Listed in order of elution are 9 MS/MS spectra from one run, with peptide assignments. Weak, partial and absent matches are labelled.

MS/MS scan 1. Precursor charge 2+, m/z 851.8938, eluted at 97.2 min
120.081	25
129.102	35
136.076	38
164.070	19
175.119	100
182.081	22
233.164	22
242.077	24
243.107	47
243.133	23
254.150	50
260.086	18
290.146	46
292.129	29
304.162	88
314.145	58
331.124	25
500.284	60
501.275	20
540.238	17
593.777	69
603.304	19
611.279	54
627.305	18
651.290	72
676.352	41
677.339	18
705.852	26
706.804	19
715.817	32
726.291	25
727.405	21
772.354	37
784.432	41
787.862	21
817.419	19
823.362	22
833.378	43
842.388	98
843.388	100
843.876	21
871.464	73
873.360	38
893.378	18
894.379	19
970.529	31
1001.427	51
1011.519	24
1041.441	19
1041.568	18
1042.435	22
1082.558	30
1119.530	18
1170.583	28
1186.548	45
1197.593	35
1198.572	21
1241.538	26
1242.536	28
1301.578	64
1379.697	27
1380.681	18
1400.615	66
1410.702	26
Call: GTLEN(deam)GKQFDASYDR selected as M+1 (90%)
Mods: deamidation on N5; Monoisotopic mass: 1700.7642 Da; Bond coverage: 10 of 14
Fragment assignments: imm. F (120.081) | imm. Y (136.076) | y1 (175.119) | b3-H2O (254.150) | y2 (290.146) | y4 (540.238) | y10 2+ (593.777) | y5 (611.279) | y11 2+ (651.290) | y12-H2O 2+ (706.804) | y12 2+ (715.817) | y13 2+ (772.354) | prec-H2O 2+ (842.388) | y7 (873.360) | y8 (1001.427) | y10 (1186.548) | y11 (1301.578)

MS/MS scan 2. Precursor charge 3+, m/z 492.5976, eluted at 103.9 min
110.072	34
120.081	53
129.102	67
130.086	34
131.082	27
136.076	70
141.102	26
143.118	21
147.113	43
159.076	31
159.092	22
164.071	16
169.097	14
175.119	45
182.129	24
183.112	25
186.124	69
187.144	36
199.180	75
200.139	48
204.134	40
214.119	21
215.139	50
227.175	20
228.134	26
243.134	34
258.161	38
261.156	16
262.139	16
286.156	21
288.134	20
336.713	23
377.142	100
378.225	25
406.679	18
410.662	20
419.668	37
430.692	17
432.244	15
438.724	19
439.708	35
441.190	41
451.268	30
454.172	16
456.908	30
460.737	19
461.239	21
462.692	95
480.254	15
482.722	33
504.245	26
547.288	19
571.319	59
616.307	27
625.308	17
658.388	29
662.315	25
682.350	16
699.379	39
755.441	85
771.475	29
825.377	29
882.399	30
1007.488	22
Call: LLELTC(cam)EK(cam)VEGK (25%); else LLELTC(cam)E(cam)KVEGK (15%); else other (60%)
Too few site-determining ions to place the modification firmly.
Fragment assignments, assuming the first: y1-H2O (129.102) | y1-NH3 (130.086) | y1 (147.113) | y2-H2O (186.124) | a2 (199.180) | y2 (204.134) | b2 (227.175) | y4 (432.244) | y8 2+ (504.245) | y10-H2O 2+ (616.307) | y10 2+ (625.308) | y8 (1007.488)

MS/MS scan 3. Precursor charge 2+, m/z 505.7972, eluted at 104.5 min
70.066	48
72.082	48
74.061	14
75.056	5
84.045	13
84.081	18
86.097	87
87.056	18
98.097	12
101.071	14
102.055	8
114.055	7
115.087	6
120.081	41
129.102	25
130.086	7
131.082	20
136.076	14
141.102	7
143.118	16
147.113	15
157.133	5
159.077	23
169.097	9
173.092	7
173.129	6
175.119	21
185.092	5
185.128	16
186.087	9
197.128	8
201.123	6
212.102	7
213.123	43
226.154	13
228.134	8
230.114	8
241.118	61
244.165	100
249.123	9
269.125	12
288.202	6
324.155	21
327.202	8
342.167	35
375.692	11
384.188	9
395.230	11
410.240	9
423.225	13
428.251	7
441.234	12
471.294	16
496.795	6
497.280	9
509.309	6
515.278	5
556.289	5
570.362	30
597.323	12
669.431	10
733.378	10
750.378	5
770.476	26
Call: (+26)-VDTVVGAVPK (85%); else other (15%)
Mods: an acetaldehyde adduct on the N-terminus; Monoisotopic mass: 1009.5808 Da; Mass error: -0.9 ppm; Bond coverage: 7 of 9
Fragment assignments: imm. P (70.066) | imm. V (72.082) | imm. T (74.061) | imm. K-NH3 (84.081) | a1 (98.097) | y1-H2O (129.102) | y1-NH3 (130.086) | y1 (147.113) | internal-TV-CO (173.129) | internal-VP (197.128) | internal-TV (201.123) | a2 (213.123) | y2-H2O (226.154) | internal-VGA (228.134) | b2 (241.118) | y2 (244.165) | b3-H2O (324.155) | internal-VVGA (327.202) | b3 (342.167) | b4-H2O (423.225) | b4 (441.234) | y5 (471.294) | prec-H2O 2+ (496.795) | prec-NH3 2+ (497.280) | y6 (570.362) | b6 (597.323) | y7 (669.431) | y8 (770.476)

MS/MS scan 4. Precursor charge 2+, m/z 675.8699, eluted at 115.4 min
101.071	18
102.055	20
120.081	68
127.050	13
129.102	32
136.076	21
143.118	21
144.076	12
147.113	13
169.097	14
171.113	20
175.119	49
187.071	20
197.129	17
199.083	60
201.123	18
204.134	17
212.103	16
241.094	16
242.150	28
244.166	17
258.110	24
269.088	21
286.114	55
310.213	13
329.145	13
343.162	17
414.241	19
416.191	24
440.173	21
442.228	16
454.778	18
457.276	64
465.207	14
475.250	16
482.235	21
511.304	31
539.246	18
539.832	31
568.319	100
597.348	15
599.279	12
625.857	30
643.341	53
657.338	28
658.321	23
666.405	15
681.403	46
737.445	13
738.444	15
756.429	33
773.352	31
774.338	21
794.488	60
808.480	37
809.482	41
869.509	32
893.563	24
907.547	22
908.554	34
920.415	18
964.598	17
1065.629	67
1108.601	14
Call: (cam)-NNPVLIGEPGVGK (55%); else other (45%)
Fragment assignments: imm. E (102.055) | y1-H2O (129.102) | a1 (144.076) | y1 (147.113) | y2 (204.134) | b2-NH3 (269.088) | b2 (286.114) | internal-PVL (310.213) | y5 (457.276) | b4-NH3 (465.207) | b4 (482.235) | y7 (643.341) | y8 (756.429) | y9 (869.509) | y11 (1065.629)

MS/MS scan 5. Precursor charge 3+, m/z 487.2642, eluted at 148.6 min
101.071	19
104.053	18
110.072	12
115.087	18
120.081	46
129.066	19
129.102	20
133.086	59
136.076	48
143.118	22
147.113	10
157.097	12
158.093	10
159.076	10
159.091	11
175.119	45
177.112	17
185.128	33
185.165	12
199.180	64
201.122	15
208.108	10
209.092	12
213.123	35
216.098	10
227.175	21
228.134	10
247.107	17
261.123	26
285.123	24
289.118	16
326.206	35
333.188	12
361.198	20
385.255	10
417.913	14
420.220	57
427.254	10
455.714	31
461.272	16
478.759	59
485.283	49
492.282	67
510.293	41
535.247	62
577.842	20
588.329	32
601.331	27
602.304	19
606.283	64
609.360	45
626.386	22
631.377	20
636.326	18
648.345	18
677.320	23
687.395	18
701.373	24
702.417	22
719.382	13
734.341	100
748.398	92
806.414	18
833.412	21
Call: (+26)-SVITTVVGAADSASR (85%); else other (15%)
Mods: an acetaldehyde adduct on the N-terminus; Monoisotopic mass: 1458.7678 Da; Mass error: +2.0 ppm; Bond coverage: 11 of 14
Fragment assignments: y1-NH3 (158.093) | y1 (175.119) | a2 (185.128) | b2 (213.123) | internal-VGA (228.134) | b3 (326.206) | y3 (333.188) | y4 (420.220) | b4 (427.254) | b5-H2O (510.293) | y5 (535.247) | y6 (606.283) | b6-H2O (609.360) | y7 (677.320) | y8 (734.341) | y9 (833.412)

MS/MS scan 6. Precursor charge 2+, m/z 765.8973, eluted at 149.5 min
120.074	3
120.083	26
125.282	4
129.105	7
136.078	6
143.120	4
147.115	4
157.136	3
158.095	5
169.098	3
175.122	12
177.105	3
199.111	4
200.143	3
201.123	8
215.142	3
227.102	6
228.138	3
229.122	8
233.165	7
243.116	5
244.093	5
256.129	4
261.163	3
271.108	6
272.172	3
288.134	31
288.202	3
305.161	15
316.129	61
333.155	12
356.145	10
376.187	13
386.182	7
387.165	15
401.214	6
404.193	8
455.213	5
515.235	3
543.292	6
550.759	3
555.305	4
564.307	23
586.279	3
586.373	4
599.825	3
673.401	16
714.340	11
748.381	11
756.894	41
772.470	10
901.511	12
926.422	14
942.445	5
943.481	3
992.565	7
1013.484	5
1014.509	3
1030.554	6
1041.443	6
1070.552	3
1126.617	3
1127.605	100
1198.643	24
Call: no peptide assigned

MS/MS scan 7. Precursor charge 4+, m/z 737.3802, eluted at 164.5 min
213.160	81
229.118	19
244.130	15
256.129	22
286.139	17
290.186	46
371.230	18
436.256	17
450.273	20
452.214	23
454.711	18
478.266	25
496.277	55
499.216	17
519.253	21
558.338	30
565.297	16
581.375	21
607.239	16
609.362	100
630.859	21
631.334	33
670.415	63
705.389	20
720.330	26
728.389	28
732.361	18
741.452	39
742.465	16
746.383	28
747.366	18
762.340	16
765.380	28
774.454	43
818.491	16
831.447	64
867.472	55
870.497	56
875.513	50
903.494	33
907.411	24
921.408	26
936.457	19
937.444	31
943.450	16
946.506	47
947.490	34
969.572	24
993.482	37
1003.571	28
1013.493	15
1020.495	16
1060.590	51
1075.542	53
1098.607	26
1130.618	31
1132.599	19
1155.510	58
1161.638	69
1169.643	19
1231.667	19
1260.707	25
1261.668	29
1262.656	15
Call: SSVPNEASPVNQPPEQIAEVEAPVVEVK selected as M+3 (70%); else SSVPN(deam)EASPVNQPPEQIAEVEAPVVEVK selected as M+2 (10%); else SSVPNEASPVN(deam)QPPEQIAEVEAPVVEVK selected as M+2 (10%); else other (10%)
The extra dalton could be deamidation or an isotope peak.
Fragment assignments, assuming the first: b3-H2O (256.129) | y7 2+ (371.230) | y6 (670.415) | y7 (741.452) | y16 2+ (867.472) | y8 (870.497) | y9 (969.572) | y10 (1098.607) | y11 (1169.643)

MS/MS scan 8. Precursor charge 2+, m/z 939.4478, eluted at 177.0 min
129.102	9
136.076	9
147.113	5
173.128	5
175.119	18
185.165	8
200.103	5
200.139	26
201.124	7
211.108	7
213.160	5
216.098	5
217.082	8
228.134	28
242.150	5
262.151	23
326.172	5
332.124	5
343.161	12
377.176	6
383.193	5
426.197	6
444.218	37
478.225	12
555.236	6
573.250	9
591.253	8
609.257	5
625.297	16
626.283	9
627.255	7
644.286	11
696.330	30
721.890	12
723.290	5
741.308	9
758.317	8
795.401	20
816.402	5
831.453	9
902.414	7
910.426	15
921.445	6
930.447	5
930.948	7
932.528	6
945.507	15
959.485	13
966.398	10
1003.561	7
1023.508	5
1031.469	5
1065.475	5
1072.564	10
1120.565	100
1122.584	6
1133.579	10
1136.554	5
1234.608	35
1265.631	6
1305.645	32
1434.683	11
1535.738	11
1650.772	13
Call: NLDTEANPLDVAFTDSR (99%)
Mods: none; Monoisotopic mass: 1876.8803 Da; Mass error: +0.4 ppm; Bond coverage: 15 of 16
Fragment assignments: y1 (175.119) | a2 (200.139) | b2-NH3 (211.108) | internal-DT (217.082) | b2 (228.134) | y2 (262.151) | internal-PLD (326.172) | b3 (343.161) | y3 (377.176) | b4-H2O (426.197) | y4 (478.225) | b5-H2O (555.236) | b5 (573.250) | y5 (625.297) | b6-H2O (626.283) | b6-NH3 (627.255) | b6 (644.286) | y6 (696.330) | b7-NH3 (741.308) | y7 (795.401) | y8 (910.426) | prec-H2O 2+ (930.447) | prec-H2O 2+ isotope (930.948) | y9 (1023.508) | b10-H2O (1065.475) | y10 (1120.565) | y11 (1234.608) | y12 (1305.645) | y13 (1434.683) | y14 (1535.738) | y15 (1650.772)

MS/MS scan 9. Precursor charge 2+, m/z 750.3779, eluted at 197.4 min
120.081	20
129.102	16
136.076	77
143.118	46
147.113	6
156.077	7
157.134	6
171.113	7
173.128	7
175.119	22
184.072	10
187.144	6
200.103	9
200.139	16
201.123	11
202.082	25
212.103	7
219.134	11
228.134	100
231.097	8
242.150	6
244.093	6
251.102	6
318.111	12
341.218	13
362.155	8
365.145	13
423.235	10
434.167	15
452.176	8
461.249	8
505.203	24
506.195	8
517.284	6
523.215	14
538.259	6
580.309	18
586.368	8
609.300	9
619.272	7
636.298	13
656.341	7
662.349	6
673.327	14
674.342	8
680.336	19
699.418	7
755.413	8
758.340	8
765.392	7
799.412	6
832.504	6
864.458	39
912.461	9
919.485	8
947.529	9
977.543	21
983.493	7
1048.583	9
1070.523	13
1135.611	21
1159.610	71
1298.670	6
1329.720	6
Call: (cam)-SGYSALIAAADTFR (70%); else other (30%)
Fragment assignments: imm. F (120.081) | imm. Y (136.076) | y1 (175.119) | b2-H2O (184.072) | b2 (202.082) | internal-YS (251.102) | b3 (365.145) | y3 (423.235) | b4-H2O (434.167) | b4 (452.176) | b5-H2O (505.203) | b5 (523.215) | y4 (538.259) | y5 (609.300) | b6 (636.298) | y6 (680.336) | y8 (864.458) | y9 (977.543) | y10 (1048.583) | y11 (1135.611) | y12 (1298.670)

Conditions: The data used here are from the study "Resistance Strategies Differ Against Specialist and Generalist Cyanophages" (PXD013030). The sample: organism: Synechococcus; treatment: cyanophage infection. The digesting enzyme was trypsin. Fragmentation was carried out by HCD, with Q Exactive as the instrument.